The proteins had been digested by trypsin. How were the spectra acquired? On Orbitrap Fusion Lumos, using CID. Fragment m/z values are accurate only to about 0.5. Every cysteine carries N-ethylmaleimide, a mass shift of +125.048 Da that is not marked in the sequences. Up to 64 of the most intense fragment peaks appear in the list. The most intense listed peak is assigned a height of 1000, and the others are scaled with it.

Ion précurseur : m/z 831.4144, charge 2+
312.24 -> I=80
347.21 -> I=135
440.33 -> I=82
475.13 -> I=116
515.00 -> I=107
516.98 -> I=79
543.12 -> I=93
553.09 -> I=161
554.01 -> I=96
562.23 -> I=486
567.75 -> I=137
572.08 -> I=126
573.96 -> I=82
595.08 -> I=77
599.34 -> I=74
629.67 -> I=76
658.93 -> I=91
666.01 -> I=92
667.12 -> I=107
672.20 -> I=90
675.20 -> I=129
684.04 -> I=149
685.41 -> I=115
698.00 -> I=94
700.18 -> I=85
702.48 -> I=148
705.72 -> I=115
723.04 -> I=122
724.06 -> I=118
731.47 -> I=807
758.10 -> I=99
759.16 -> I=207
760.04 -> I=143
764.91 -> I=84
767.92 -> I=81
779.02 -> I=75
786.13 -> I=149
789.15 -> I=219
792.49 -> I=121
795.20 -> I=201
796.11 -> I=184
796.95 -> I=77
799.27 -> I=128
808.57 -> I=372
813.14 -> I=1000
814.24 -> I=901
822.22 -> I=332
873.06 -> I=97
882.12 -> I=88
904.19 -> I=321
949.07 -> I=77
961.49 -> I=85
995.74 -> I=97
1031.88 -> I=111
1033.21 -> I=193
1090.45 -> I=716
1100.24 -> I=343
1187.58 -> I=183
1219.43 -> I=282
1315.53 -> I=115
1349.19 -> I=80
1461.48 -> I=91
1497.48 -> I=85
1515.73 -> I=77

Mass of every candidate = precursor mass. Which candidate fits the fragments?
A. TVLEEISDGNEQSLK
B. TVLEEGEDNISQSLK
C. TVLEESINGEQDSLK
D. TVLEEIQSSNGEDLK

B, TVLEEGEDNISQSLK.

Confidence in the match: firm, 99%
Peak assignments: 347.21 -> y3 | 475.13 -> y4 | 516.98 -> y9++ | 562.23 -> y5 | 572.08 -> b5 | 675.20 -> y6 | 731.47 -> y13++ | 758.10 -> b7 | 789.15 -> y7 | 822.22 -> prec-H2O++ | 873.06 -> b8 | 904.19 -> y8 | 1033.21 -> y9 | 1090.45 -> y10 | 1100.24 -> b10 | 1219.43 -> y11 | 1315.53 -> b12 | 1461.48 -> y13 | 1497.48 -> b14-H2O | 1515.73 -> b14